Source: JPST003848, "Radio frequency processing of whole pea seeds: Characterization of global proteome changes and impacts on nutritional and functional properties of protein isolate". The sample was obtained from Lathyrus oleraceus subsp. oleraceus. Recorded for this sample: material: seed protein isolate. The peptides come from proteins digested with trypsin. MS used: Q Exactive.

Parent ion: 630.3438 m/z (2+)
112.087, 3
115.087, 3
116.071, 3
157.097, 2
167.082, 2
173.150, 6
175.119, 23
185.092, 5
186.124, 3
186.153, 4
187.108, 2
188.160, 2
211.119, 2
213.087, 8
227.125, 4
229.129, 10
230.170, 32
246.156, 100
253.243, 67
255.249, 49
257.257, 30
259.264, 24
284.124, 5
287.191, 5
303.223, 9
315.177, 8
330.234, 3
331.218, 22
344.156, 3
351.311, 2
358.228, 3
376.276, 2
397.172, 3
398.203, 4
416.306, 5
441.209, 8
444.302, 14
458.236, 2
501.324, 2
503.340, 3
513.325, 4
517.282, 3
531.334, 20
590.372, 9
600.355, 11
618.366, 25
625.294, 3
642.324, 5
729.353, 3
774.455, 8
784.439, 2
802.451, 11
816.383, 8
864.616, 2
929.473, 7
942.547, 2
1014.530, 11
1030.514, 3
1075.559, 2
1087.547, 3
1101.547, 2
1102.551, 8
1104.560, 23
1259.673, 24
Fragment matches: 175.119 is y1, 246.156 is y2, 458.236 is y4, 642.324 is y6, 729.353 is y7, 816.383 is y8, 929.473 is y9, 331.218 is b1, 444.302 is b2, 531.334 is b3, 618.366 is b4, 802.451 is b6, 1014.530 is b8, 229.129 is y2-NH3, 344.156 is y3-NH3, 441.209 is y4-NH3, 625.294 is y6-NH3, 513.325 is b3-H2O, 600.355 is b4-H2O, 784.439 is b6-H2O, 303.223 is a1, 416.306 is a2, 503.340 is a3, 590.372 is a4, 774.455 is a6, 1259.673 is prec, 157.097 is SP-CO internal, 167.082 is SP-H2O internal, 185.092 is SP internal, 213.087 is PD internal, 284.124 is PDA internal, 397.172 is PSPD internal, 112.087 is Imm-R-NH3, 230.170 is whole tag
Suggested sequence: (+229.16)-TLSSPSPDAR - 99%
Formula: C50[13C]4H91N14[15N]O19
Precursor mass error: +0.8 ppm
Explained intensity: 60%
Bonds covered: 7 of 9
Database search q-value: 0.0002
Source protein: Importin subunit beta-1 (KIW84_070679, A0A9D4ZUS0)
Protein positions: 100-109
Order taken from the database: P5-S6, P7-D8